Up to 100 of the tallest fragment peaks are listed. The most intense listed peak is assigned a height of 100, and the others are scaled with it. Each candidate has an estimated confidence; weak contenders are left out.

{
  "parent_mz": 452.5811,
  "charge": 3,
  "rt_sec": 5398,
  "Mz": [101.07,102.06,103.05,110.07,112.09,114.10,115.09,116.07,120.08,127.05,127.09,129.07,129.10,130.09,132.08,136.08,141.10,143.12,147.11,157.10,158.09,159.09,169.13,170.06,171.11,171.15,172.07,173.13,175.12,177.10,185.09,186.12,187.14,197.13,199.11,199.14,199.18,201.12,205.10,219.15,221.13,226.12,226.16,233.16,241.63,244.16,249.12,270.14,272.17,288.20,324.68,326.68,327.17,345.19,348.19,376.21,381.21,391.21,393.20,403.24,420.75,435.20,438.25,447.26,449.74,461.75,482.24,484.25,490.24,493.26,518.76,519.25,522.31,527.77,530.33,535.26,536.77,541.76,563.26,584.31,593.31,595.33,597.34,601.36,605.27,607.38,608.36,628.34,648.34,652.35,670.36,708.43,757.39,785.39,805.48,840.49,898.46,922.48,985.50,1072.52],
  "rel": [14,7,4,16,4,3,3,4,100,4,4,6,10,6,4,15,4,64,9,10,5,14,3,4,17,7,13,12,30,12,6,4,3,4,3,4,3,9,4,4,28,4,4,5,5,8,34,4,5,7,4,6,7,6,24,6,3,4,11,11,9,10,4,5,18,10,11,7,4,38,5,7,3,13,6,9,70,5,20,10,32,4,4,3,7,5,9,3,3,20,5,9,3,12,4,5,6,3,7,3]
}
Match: GLLSSLDH[Carbamidomethyl]TSIR
Certainty: moderate, 70%
Alternatives: anything else - very low, 30%
Assignments:
- imm(H), 110.07
- imm(R-NH3), 112.09
- a2, 143.12
- y1-NH3, 158.09
- b2, 171.11
- y1, 175.12
- y2, 288.20
- y5-H2O++, 326.68
- y5-NH3++, 327.17
- y6++, 393.20
- y7++, 449.74
- b9-H2O++, 482.24
- y8-H2O++, 484.25
- y8++, 493.26
- y9-H2O++, 527.77
- y9++, 536.77
- y10-H2O++, 584.31
- y10++, 593.31
- y5-H2O, 652.35
- y5, 670.36
- y6, 785.39
- y7, 898.46
- y8, 985.50

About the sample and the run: The sample is from Mus musculus. Proteolysis was carried out with trypsin. Mass spectrometer: Q Exactive Plus. Fragmentation method: HCD.